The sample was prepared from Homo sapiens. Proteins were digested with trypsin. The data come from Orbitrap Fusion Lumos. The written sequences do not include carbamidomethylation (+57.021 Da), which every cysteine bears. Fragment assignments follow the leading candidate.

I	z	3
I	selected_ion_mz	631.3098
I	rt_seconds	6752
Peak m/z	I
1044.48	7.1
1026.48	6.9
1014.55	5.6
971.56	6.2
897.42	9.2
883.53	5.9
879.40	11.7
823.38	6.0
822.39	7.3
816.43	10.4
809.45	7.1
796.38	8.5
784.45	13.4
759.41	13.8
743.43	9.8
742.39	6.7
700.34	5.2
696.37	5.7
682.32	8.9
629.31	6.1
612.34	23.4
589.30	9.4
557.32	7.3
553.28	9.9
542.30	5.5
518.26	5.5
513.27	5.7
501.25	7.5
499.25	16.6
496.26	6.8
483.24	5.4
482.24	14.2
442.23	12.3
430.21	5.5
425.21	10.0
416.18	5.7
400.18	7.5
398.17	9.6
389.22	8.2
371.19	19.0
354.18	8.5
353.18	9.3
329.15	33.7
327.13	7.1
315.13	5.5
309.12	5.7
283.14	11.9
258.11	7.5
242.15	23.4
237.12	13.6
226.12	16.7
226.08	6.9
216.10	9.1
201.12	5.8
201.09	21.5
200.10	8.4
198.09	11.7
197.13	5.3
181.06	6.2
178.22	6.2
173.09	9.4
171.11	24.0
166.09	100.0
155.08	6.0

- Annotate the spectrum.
  * 166.09 = y1 +F
* 237.12 = y2 +A
* 171.11 = b2 +AV
* 242.15 = b3 +A
* 371.19 = b4 +E
* 499.25 = b5 +Q
* 612.34 = b6 +L
* 759.41 = b7 +F
* 816.43 = b8 +G
* 353.18 = b4-H2O
* 283.14 = int GPQ
* 315.13 = int AEN
* 329.15 = int AEQ
* 354.18 = int GPQA
* 389.22 = int QLF
* 400.18 = int AQAE
* 416.18 = int AENT
* 425.21 = int PQAQ
* 430.21 = int FGPQ
* 442.23 = int AEQL
* 518.26 = int EQLF

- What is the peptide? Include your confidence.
  AVAEQLFGPQAQAENTAF
Estimated probability: 99%

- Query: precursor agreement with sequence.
  The mass error is -1.9 ppm, as the calculated m/z is 631.3110.

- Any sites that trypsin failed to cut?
  Zero.